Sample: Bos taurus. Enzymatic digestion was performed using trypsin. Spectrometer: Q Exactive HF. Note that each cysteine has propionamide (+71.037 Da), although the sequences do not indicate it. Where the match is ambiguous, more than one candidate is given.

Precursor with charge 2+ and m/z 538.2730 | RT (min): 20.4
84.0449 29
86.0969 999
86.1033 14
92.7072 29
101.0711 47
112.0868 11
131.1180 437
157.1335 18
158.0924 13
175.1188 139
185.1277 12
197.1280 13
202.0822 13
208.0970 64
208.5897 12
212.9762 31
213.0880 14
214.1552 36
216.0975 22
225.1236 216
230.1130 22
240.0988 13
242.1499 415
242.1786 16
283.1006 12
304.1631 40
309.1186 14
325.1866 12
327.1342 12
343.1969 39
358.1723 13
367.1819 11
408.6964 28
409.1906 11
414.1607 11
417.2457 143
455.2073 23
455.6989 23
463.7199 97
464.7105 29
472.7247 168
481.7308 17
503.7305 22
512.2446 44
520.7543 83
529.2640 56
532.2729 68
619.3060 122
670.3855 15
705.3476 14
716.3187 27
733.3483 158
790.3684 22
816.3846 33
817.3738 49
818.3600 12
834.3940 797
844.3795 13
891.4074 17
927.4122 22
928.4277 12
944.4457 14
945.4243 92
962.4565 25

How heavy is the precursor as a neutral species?
Multiplying (m/z − 1.00728) by 2 gives a neutral mass of 1074.531 Da.

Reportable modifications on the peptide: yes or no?
No modifications to list.

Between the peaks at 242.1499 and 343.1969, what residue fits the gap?
Observed difference: 101.0470. Matching residue: threonine (T). Residue mass: 101.0477.

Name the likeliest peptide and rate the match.
LQTNSDLER
Confidence: confident, 99%
Next best: none found

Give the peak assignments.
84.0449,E-H2O immonium
86.0969,L/I immonium
101.0711,Q immonium
112.0868,R-NH3 immonium
158.0924,y1-NH3
175.1188,y1
202.0822,int NS
214.1552,a2
216.0975,int TN
225.1236,b2-NH3
230.1130,int QT
242.1499,b2
304.1631,y2
325.1866,b3-H2O
343.1969,b3
358.1723,y6-H2O²⁺
367.1819,y6²⁺
408.6964,y7-H2O²⁺
409.1906,y7-NH3²⁺
417.2457,y3
472.7247,y8-H2O²⁺
481.7308,y8²⁺
529.2640,precursor-H2O²⁺
532.2729,y4
619.3060,y5
716.3187,y6-NH3
733.3483,y6
816.3846,y7-H2O
817.3738,y7-NH3
834.3940,y7
944.4457,y8-H2O
945.4243,y8-NH3
962.4565,y8

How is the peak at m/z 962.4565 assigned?
m/z 962.4565 represents y8, namely the last 8 residues (QTNSDLER), charge 1+.

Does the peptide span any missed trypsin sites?
No missed sites.